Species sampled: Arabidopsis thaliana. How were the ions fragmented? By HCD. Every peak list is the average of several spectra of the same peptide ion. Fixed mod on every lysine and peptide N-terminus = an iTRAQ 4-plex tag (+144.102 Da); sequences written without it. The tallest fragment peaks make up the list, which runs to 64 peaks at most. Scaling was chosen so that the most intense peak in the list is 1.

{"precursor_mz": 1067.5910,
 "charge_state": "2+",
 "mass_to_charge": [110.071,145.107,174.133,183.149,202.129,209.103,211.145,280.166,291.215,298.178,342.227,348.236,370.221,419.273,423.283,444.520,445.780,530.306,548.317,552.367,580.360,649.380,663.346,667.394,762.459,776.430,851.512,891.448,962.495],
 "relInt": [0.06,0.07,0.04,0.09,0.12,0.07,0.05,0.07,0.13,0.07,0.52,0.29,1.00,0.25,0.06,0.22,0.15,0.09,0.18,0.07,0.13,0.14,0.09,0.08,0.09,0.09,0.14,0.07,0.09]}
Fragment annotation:
110.071 H immonium
145.107 tag ion
174.133 a1
183.149 PL-CO internal
202.129 b1
209.103 AH internal
211.145 PL internal
280.166 PLS-H2O internal
291.215 y1
298.178 PLS internal
342.227 a3
348.236 y2
370.221 b3
419.273 y3
530.306 y4-H2O
548.317 y4
552.367 a5
580.360 b5
649.380 b6-H2O
663.346 y5
667.394 b6
762.459 b7-H2O
776.430 y6
851.512 b8
891.448 y7
962.495 y8
Peptide call: GPAPLSLALAHADIDEAGK
ID confidence: 99%
Mods: only the fixed ones
Formula: C89[13C]6H156N24[15N]2O29
Cleavages seen: 13 of 18
Order not shown by the fragments: P2-A3, P4-L5, L7-A8, L9-H11